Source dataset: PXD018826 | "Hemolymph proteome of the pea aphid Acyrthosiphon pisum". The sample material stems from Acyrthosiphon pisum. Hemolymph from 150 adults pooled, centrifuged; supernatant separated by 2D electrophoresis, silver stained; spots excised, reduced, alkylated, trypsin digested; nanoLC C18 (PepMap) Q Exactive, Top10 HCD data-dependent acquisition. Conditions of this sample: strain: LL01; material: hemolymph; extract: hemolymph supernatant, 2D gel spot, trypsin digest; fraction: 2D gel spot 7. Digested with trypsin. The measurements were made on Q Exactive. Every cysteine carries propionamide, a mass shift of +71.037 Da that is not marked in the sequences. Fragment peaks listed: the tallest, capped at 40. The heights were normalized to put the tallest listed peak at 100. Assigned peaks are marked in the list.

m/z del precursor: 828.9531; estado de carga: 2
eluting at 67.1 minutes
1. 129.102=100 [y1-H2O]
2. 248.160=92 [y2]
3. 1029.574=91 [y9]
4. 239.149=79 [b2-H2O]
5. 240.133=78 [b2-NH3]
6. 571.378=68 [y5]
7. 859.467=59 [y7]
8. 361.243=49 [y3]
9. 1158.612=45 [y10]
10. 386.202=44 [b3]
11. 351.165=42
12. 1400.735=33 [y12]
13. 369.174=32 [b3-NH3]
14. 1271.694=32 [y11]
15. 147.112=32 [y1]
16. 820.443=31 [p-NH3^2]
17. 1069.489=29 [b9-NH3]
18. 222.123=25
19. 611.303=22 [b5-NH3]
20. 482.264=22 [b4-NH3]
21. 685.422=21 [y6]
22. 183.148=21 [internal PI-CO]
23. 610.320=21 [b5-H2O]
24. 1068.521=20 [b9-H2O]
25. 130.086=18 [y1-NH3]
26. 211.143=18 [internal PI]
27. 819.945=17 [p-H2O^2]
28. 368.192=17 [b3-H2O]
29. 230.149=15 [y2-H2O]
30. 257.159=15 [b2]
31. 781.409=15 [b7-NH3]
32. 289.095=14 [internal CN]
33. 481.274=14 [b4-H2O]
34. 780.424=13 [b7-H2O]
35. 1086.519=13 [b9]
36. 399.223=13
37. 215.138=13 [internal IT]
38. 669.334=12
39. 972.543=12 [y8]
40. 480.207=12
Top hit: QKELEGICNPIITK, confident, 99%
PTMs: only the fixed ones; Mass error: +0.0 ppm; Backbone bonds with an ion: 11 of 13; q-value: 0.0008; Order not shown by the fragments: Q1-K2, P10-I11